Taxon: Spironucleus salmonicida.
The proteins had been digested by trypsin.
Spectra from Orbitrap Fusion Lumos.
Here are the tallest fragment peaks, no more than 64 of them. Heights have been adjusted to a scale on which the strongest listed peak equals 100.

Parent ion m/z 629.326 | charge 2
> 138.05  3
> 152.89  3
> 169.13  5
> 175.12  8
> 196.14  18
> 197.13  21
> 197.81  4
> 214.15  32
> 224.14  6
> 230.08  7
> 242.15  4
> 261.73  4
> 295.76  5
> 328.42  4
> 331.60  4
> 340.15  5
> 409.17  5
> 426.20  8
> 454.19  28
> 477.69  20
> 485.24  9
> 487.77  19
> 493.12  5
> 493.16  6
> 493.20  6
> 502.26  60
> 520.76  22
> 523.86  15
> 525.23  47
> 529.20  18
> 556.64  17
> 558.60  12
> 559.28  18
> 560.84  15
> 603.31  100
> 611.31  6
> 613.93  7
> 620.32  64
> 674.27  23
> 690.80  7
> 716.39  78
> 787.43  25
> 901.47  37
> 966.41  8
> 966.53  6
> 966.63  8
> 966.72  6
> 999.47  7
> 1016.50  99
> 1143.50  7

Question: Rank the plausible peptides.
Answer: QIDNAITPTER, high

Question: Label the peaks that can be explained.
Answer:
mz,ion
603.31,y5
1016.50,y9
716.39,y6
620.32,precursor-H2O++
502.26,y4
525.23,b5-NH3
901.47,y8
214.15,a2
454.19,b4-NH3
787.43,y7
485.24,y4-NH3
175.12,y1
230.08,internal DN
999.47,y9-NH3
224.14,b2-H2O
340.15,b3-NH3
242.15,b2

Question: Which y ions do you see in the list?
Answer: y1, y4, y5, y6, y7, y8 and y9.

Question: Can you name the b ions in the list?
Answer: b2.

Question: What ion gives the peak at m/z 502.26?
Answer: Ion y4 is the peak at m/z 502.26: the last 4 residues (PTER), charge 1+.

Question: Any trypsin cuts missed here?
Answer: Zero.